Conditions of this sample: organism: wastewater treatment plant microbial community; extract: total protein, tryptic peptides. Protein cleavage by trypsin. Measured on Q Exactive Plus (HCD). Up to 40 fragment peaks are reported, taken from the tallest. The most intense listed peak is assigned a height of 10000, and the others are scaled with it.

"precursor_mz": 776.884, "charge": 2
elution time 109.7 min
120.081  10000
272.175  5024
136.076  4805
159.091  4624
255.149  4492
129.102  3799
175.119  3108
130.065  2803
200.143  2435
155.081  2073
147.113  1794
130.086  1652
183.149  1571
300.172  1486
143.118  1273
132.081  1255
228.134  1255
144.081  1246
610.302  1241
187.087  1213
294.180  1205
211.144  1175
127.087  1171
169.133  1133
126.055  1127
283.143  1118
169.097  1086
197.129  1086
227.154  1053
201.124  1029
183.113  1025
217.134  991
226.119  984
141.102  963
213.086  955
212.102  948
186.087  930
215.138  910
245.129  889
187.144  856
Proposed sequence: WLFGGPDAVGQMFK
How sure: probable
Elemental formula: C74H105N17O18S
Matched intensity: 42%
Bond coverage: 4 of 13
Protein: Poly(3-hydroxyalkanoate) polymerase subunit PhaC (ACCUM_0739, A0A5S4ETJ4)
Neutral mass: 1551.753 Da
Marked peaks: imm F = 120.081, a2 = 272.175, imm W = 159.091, y1-H2O = 129.102, y1 = 147.113, y1-NH3 = 130.086, b2 = 300.172, int. AVG = 228.134, y5 = 610.302, y2 = 294.180, int. GGP = 212.102